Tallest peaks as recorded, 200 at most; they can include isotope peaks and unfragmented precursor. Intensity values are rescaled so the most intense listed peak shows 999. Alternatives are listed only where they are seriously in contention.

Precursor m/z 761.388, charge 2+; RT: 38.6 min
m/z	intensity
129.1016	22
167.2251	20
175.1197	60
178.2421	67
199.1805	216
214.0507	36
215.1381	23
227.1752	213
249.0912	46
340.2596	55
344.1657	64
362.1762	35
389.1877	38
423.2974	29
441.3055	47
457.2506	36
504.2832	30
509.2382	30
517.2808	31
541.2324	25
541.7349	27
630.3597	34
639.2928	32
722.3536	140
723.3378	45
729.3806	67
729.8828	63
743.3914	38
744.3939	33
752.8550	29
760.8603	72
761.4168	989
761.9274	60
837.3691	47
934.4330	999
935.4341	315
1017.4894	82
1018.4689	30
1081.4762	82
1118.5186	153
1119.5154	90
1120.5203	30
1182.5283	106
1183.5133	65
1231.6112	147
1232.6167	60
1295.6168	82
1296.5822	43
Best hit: LILTM[+15.9949]PDSMSIER (99%)
Formula: C64H112N16O22S2; Theoretical neutral mass: 1520.7579 Da; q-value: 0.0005; Order not shown by the fragments: S8-M9, S10-E12
Peak identities: 175.1197: y1 | 504.2832: y4 | 722.3536: y6 | 837.3691: y7 | 934.4330: y8 | 1081.4762: y9 | 541.2324: y9 2+ | 1182.5283: y10 | 1295.6168: y11 | 227.1752: b2 | 340.2596: b3 | 441.3055: b4 | 509.2382: y9-CH4SO 2+ | 1118.5186: y10-CH4SO | 1231.6112: y11-CH4SO | 639.2928: y11-H2O 2+ | 423.2974: b4-H2O | 199.1805: a2 | 215.1381: int(LT) | 249.0912: int(TM[+15.9949]) | 344.1657: int(LTM[+15.9949]-H2O) | 362.1762: int(LTM[+15.9949]) | 541.7349: y9 2+ isotope | 935.4341: y8 isotope | 1119.5154: y10-CH4SO isotope | 1120.5203: y10-CH4SO 2nd isotope | 1232.6167: y11-CH4SO isotope

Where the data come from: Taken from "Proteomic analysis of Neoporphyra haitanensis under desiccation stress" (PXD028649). The sample is from Pyropia haitanensis. The study asks how the intertidal red alga Neoporphyra haitanensis responds at the protein level to desiccation and rehydration cycling. Thalli were air-dried to set relative water contents and then rehydrated. These runs compare fully hydrated thalli with thalli dried to 5% relative water content, using label-free proteomics. Sample details: material: thalli; treatment: desiccation to 5% relative water content. The digestion used trypsin. Run on Orbitrap Fusion Lumos, fragmented with HCD.